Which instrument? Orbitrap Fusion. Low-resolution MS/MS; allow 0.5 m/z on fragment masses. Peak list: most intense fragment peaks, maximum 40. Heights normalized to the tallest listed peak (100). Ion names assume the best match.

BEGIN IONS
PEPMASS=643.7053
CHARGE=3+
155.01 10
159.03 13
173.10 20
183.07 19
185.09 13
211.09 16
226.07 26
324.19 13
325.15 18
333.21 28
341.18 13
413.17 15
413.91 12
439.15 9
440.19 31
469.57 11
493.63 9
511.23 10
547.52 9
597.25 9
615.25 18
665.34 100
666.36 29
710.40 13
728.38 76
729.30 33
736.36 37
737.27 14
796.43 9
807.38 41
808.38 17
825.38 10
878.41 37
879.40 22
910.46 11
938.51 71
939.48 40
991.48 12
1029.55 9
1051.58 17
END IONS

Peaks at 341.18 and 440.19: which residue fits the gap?
It works out to 99.01, which fits valine (V) (residue mass 99.07).

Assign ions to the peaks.
155.01 y(1) | 324.19 y(3)-17 or y(6)-18^2+ | 333.21 y(6)^2+ | 341.18 y(3) | 413.17 b(7)^2+ | 440.19 y(4) | 597.25 b(5)-18 or b(11)^2+ | 615.25 b(5) | 665.34 y(6) | 666.36 y(6) 13C | 710.40 b(6)-18 | 728.38 b(6) | 729.30 b(6) 13C | 736.36 y(7) | 737.27 y(7) 13C | 807.38 y(8) | 825.38 b(7) | 878.41 y(9) | 879.40 y(9) 13C | 910.46 a(8) | 938.51 b(8) | 939.48 b(8) 13C | 991.48 y(10) | 1051.58 b(9)

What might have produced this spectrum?
- K[+8.0142]DYSLLPLLAAAPQVGEK[+8.0142], 99%

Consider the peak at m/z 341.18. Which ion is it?
The ion y(3) accounts for m/z 341.18: the last 3 residues (GEK), charge 1+.

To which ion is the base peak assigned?
The peak at m/z 665.34 comes from y(6), that is, the last 6 residues (PQVGEK), charge 1+.

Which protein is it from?
Coilin (COIL, P38432), residues 459 to 476.